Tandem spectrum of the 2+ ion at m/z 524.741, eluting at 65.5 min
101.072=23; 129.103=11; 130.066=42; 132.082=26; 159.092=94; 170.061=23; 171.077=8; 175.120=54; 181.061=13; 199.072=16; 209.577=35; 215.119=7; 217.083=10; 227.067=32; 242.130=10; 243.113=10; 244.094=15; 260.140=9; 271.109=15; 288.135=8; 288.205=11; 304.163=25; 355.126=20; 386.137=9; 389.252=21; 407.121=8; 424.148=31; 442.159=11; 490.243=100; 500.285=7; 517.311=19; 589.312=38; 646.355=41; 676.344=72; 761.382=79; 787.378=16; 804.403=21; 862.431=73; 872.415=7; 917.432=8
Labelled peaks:
y1 +R: 175.120
y2 +E: 304.163
y3 +W: 490.243
y4 +V: 589.312
y5 +S: 676.344
y6 +Q: 804.403
y6-NH3: 787.378
b2-H2O: 227.067
b3-H2O: 355.126
b4-H2O: 442.159
a2: 217.083
DQ internal: 244.094
Q immonium: 101.072
W immonium: 159.092
Peptide call: EDQSVWER
Probability: 99%
Molecular formula: C44H65N13O17 | Monoisotopic mass: 1047.4621 Da | Explained intensity: 49% | Bonds covered: 6 of 7 | Observed mass: 1047.467 Da | Residues whose order the peaks leave open: E1-D2

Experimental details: Biological source: Drosophila melanogaster. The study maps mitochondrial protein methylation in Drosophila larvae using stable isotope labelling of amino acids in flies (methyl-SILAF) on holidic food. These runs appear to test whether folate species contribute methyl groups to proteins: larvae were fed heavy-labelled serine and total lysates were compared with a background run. Peptides were generated by digestion with trypsin. Peptide fragmentation: HCD.